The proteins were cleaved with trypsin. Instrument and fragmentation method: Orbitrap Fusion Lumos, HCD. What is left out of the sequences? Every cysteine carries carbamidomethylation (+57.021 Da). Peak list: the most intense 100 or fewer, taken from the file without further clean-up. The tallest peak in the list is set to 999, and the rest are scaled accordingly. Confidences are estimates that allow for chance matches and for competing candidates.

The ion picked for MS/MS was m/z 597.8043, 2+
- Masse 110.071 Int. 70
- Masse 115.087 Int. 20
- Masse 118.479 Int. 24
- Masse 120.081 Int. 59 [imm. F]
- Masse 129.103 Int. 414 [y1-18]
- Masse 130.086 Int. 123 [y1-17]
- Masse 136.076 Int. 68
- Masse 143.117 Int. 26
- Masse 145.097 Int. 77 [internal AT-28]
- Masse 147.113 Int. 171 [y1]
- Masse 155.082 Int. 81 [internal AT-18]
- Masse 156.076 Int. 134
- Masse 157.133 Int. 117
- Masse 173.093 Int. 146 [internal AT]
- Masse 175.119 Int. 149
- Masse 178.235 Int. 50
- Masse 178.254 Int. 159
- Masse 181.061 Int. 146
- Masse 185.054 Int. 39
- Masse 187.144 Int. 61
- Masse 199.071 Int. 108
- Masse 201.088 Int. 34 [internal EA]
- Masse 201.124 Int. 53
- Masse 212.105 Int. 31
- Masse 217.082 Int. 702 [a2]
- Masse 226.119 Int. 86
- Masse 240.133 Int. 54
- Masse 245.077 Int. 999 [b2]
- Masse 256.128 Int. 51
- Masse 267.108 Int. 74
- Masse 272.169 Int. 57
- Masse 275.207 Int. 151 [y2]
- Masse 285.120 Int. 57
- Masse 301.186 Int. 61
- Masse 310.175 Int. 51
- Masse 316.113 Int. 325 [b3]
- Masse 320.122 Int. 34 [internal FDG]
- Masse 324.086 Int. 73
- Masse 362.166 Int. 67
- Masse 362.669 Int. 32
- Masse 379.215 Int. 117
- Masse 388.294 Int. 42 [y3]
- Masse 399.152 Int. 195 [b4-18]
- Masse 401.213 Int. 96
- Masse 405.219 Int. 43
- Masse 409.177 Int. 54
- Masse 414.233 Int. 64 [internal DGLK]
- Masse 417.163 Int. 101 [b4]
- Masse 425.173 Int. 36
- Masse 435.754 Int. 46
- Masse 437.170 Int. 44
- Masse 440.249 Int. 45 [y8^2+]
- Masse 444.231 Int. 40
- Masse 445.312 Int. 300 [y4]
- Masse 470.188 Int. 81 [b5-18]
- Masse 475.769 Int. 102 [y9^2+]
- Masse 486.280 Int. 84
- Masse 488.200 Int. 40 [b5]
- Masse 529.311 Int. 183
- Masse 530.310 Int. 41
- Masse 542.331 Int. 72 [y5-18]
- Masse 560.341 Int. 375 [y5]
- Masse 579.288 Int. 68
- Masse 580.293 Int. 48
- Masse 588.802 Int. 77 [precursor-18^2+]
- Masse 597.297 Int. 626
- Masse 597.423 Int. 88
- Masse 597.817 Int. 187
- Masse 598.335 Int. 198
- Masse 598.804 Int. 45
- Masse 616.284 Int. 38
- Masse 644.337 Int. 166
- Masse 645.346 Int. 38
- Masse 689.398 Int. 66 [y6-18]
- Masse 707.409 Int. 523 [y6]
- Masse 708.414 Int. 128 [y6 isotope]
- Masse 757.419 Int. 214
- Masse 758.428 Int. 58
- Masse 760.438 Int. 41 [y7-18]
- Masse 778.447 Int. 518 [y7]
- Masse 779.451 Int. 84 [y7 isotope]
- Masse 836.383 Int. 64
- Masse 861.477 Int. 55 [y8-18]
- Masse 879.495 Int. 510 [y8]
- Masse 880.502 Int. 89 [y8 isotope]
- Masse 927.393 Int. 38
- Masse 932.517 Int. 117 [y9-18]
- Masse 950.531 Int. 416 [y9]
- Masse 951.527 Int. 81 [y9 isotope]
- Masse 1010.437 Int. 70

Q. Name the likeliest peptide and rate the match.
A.
  DEATAFDGLKK (confidence 99%)

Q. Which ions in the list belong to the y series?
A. y1, y2, y3, y4, y5, y6, y7, y8 and y9.

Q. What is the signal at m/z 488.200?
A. m/z 488.200 is due to b5, that is, the first 5 residues (DEATA), charge 1+.

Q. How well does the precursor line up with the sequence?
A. Since the calculated m/z is 597.8037, the error works out to +1.0 ppm.

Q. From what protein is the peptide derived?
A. Phosphoribosylaminoimidazole-succinocarboxamide synthase (purC, Q2RGU2), residues 31 to 41.